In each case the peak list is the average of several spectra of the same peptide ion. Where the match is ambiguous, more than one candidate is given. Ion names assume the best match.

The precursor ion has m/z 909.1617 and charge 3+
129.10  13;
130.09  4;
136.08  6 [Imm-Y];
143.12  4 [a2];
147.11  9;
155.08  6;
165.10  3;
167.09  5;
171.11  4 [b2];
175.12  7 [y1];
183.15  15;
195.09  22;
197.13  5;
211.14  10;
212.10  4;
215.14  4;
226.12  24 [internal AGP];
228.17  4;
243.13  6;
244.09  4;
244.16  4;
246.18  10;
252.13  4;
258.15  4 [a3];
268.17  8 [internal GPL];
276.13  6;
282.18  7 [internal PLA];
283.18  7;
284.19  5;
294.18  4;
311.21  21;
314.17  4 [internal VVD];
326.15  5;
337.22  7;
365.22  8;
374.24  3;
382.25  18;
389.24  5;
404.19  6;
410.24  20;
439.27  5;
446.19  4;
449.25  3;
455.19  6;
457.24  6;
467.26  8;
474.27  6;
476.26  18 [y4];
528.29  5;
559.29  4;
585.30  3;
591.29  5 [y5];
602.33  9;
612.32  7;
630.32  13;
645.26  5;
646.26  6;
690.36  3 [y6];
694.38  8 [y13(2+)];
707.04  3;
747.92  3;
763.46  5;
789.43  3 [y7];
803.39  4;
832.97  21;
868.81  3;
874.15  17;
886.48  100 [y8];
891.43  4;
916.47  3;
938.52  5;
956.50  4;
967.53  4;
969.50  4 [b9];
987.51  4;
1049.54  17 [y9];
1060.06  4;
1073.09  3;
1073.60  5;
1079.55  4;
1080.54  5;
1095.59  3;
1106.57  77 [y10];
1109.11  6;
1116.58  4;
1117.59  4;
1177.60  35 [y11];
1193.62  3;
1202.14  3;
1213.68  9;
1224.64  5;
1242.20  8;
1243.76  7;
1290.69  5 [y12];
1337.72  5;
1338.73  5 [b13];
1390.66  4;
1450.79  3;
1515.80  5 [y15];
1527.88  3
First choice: AVDKGIQEQLKAGPLAGYPVVDMGIR, probability 99%
Modifications: none
Intensity explained: 41%
Cleavages seen: 14 of 25
Protein match: Elongation factor G (fusA, P0A6M8)
Position in protein: 552-577
Organism: Escherichia coli

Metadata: This one is from Escherichia coli. The technique used to fragment the peptides was HCD.